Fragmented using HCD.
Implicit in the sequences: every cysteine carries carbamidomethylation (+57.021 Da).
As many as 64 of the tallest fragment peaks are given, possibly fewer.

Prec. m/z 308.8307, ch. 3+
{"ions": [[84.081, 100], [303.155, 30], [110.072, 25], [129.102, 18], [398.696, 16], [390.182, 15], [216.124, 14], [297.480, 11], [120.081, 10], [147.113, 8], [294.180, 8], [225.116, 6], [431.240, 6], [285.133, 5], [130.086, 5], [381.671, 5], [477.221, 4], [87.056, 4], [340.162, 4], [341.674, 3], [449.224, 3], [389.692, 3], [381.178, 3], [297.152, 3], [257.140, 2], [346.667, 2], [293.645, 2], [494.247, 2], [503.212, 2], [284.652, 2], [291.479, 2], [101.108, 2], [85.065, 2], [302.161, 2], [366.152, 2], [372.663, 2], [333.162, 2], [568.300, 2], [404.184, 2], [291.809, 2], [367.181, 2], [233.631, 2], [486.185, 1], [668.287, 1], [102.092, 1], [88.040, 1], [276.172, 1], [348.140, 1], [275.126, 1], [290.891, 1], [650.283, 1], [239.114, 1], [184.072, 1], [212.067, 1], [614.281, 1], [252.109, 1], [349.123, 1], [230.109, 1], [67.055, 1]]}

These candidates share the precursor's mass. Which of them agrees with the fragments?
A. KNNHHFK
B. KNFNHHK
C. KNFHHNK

A
Ion types: b and y; matched: 10 for A, 4 for B and 4 for C.

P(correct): 0.99
Ions assigned: 84.081 [immonium K-NH3]; 87.056 [immonium N]; 101.108 [a1]; 110.072 [immonium H]; 120.081 [immonium F]; 129.102 [y1-H2O]; 130.086 [y1-NH3]; 147.113 [y1]; 216.124 [y3^2]; 239.114 [b4-NH3^2]; 252.109 [int NH]; 257.140 [int HF-CO]; 275.126 [int HH]; 276.172 [y2-H2O]; 284.652 [y4^2]; 285.133 [int HF]; 294.180 [y2]; 303.155 [parent-NH3^3]; 333.162 [y5-NH3^2]; 340.162 [b3-NH3]; 341.674 [y5^2]; 366.152 [int NNH]; 381.178 [b6-NH3^2]; 389.692 [b6^2]; 390.182 [y6-NH3^2]; 398.696 [y6^2]; 431.240 [y3]; 477.221 [b4-NH3]; 494.247 [b4]; 503.212 [int NNHH]; 568.300 [y4]; 614.281 [b5-NH3]